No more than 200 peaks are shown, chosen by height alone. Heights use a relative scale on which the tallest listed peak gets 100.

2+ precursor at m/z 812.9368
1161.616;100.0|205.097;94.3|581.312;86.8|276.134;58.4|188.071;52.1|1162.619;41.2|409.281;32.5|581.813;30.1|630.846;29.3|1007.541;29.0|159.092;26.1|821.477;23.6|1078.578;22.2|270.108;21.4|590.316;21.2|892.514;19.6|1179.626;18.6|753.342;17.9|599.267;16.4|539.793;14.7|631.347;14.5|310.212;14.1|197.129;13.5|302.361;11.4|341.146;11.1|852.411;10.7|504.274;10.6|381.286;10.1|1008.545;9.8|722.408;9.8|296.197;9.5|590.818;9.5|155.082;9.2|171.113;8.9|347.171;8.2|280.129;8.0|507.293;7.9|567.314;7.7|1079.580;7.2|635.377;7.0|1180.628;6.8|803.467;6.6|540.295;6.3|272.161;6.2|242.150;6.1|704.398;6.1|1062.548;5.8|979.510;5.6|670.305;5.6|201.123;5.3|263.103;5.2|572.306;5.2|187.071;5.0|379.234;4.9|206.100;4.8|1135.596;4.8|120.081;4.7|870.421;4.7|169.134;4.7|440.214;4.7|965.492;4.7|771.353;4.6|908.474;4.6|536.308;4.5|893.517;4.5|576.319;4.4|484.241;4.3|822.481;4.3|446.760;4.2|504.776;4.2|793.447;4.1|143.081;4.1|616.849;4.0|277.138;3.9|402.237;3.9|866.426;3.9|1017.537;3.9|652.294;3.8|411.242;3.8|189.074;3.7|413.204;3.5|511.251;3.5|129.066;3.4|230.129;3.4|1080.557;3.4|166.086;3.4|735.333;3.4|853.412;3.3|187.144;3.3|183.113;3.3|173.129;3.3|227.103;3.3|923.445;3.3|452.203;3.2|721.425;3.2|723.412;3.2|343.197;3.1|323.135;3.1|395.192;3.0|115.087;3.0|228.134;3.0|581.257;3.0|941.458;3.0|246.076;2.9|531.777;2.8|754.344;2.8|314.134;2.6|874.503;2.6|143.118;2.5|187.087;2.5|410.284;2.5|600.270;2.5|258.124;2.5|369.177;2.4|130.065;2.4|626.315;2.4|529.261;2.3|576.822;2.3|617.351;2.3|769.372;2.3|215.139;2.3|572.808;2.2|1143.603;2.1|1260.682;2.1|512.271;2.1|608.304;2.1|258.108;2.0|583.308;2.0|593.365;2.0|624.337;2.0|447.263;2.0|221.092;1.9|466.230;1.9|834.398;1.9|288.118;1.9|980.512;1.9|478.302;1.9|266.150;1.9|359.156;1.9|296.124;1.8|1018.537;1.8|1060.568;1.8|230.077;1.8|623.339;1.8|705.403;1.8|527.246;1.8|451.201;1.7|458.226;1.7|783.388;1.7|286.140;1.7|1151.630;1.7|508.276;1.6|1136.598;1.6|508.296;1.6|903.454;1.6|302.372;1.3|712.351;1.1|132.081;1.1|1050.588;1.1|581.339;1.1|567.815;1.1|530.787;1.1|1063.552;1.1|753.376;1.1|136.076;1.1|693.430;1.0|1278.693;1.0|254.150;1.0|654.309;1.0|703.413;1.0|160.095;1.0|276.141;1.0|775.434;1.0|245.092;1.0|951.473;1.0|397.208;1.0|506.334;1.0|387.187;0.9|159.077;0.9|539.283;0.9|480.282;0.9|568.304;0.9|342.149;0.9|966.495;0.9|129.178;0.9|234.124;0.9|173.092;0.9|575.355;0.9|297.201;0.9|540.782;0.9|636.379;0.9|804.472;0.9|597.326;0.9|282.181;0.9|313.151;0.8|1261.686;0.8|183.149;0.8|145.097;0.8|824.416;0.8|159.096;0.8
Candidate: VPVLPESVADATVAAW (high)
PTMs: none
Chemical formula: C75H117N17O23
Theoretical neutral mass: 1623.8508 Da
Precursor error: +5.1 ppm
Peptide ends: one end was not made by the enzyme
Order not fixed by the main ion series: V1-P2
Fragment annotation: y(1) 205.097, y(2) 276.134, y(3) 347.171, y(9) 903.454, b(2) 197.129, b(3) 296.197, b(4) 409.281, b(5) 506.334, b(6) 635.377, b(7) 722.408, b(8) 821.477, b(9) 892.514, b(10) 1007.541, b(11) 1078.578, b(12) 1179.626, b(13) 1278.693, y(1)-H2O 187.087, y(2)-H2O 258.124, b(7)-H2O 704.398, b(8)-H2O 803.467, b(9)-H2O 874.503, b(11)-H2O 1060.568, b(12)-H2O 1161.616, b(13)-H2O 1260.682, a(2) 169.134, a(4) 381.286, a(11) 1050.588, a(12) 1151.630, int(AA-CO) 115.087, int(AA) 143.081, int(VA-CO) 143.118, int(AT-CO) 145.097, int(AT-H2O) 155.082, int(AD-CO) 159.077, int(VA) 171.113, int(AT) 173.092, int(TV-CO) 173.129, int(TV-H2O) 183.113, int(AD) 187.071, int(TV) 201.123, int(PE) 227.103, int(VAA) 242.150, int(ATV-H2O) 254.150, int(ADA) 258.108, int(DAT-H2O) 270.108, int(ATV) 272.161, int(VAD) 286.140, int(DAT) 288.118, int(PES-H2O) 296.124, int(PVL) 310.212, int(PES) 314.134, int(ATVA) 343.197, int(ADAT) 359.156, int(ESVA) 387.187, int(PESV) 413.204, int(PESVA) 484.241, int(PVLPE) 536.308, int(PESVAD) 599.267, int(PVLPES) 623.339, imm W 159.092, imm W 13C 160.095, y(1) 13C 206.100, y(2) 13C 277.138, b(3) 13C 297.201, b(4) 13C 410.284, int(PESVAD) 13C 600.270, b(6) 13C 636.379, b(7)-H2O 13C 705.403, b(7) 13C 723.412, b(8)-H2O 13C 804.472, b(8) 13C 822.481, b(9) 13C 893.517, b(10) 13C 1008.545, b(11) 13C 1079.580, b(12)-H2O 13C 1162.619, b(12) 13C 1180.628, b(13)-H2O 13C 1261.686

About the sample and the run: The sample under study is from Legionella pneumophila. The proteins had been digested by trypsin. The mass spectrometer used was Q Exactive, with HCD as the fragmentation method.